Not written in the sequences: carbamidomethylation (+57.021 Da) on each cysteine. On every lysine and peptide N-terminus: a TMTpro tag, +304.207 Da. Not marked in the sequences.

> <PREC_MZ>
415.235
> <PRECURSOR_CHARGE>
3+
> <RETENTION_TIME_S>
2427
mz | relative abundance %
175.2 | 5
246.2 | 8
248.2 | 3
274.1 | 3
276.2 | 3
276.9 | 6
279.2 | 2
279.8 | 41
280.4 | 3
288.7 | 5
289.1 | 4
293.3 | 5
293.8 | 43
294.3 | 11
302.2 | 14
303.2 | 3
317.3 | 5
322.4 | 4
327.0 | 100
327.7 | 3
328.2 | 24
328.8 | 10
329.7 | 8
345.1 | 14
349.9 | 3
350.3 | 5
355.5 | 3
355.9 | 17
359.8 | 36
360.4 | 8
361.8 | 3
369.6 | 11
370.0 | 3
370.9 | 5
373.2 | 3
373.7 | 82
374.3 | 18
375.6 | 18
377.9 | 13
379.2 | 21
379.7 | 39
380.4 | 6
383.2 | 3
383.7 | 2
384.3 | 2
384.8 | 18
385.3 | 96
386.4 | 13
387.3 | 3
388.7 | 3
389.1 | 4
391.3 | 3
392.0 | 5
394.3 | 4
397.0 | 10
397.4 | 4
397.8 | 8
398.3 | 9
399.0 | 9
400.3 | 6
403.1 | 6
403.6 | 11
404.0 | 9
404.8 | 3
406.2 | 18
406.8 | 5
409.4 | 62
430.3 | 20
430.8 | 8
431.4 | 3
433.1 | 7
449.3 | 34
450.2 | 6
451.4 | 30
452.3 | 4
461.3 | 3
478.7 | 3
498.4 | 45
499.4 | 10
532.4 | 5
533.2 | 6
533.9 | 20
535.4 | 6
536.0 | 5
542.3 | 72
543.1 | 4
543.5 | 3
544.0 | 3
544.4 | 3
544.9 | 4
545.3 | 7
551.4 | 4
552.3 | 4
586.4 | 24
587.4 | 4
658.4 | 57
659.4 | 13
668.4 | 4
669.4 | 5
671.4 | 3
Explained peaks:
* 175.2 = y1
* 385.3 = y3
* 498.4 = y4
* 658.4 = y5
* 449.3 = b2
* 586.4 = b3
* 293.8 = b3(2+)
* 373.7 = b4(2+)
* 430.3 = b5(2+)
* 409.4 = prec-18(3+)
* 386.4 = y3 13C
* 450.2 = b2 13C
* 499.4 = y4 13C
* 587.4 = b3 13C
* 659.4 = y5 13C
Ranked matches: {"SGHCIPLR": 0.99}
Modifications: only the fixed ones; Chemical formula: C47[13C]7H91N15[15N]2O14S; Share of listed intensity explained: 38%; Bonds covered: 5 of 7; Source protein: Prolow-density lipoprotein receptor-related protein 1 (LRP1, Q07954); Species: Homo sapiens; Precursor neutral mass: 1242.683 Da; Order not shown by the fragments: S1-G2, P6-L7

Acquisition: The sample was taken from Homo sapiens. Sample conditions: material: cultured cells; extract: OOPS interface (RNA-bound proteins); mixed conditions: mesothelioma patient-derived cell lines 7T, 8T, 13T and healthy primary control cells. Cleavage enzyme: trypsin. Spectra from Orbitrap Fusion Lumos, fragmentation method CID. Low-resolution MS/MS; allow 0.5 m/z on fragment masses.